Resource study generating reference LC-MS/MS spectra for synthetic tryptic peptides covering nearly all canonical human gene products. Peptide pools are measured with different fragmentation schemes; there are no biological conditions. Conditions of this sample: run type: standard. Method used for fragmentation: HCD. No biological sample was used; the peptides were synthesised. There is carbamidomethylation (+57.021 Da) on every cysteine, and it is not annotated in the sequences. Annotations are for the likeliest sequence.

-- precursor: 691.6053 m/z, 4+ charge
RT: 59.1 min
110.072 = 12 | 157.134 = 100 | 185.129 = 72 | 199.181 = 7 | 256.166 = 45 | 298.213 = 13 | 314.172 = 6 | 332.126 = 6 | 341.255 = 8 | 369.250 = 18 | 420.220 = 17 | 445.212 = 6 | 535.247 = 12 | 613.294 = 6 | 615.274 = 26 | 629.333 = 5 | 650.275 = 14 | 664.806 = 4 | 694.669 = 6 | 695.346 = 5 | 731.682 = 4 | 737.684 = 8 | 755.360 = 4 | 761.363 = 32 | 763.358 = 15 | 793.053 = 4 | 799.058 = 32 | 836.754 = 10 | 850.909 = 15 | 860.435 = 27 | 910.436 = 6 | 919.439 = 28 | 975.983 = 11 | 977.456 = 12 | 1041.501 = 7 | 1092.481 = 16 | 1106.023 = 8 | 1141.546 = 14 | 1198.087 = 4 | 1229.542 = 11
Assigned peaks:
110.072 → imm. H
157.134 → a2
185.129 → b2
256.166 → b3
298.213 → IAL internal
314.172 → IAE internal
332.126 → AEM internal
341.255 → a4
369.250 → b4
420.220 → y4
445.212 → IAEM internal
535.247 → y5
613.294 → y17+++
615.274 → y11++
650.275 → y6
664.806 → y12++
694.669 → y19+++
737.684 → y20+++
761.363 → y21+++
763.358 → y7
799.058 → y22+++
836.754 → y23+++
850.909 → y16++
860.435 → y24+++
910.436 → y17-H2O++
919.439 → y17++
975.983 → y18++
977.456 → y9
1041.501 → y19++
1092.481 → y10
1106.023 → y20++
1141.546 → y21++
1198.087 → y22++
1229.542 → y11
Candidates:
1) AIALIAEMIHTASLVHDDVIDDASSR 99%
Modifications: none | Molecular formula: C118H195N33O41S | Theoretical neutral mass: 2762.3909 Da | Error: +0.4 ppm | Order not shown by the fragments: A1-I2, T11-L14, D18-V19, A23-R26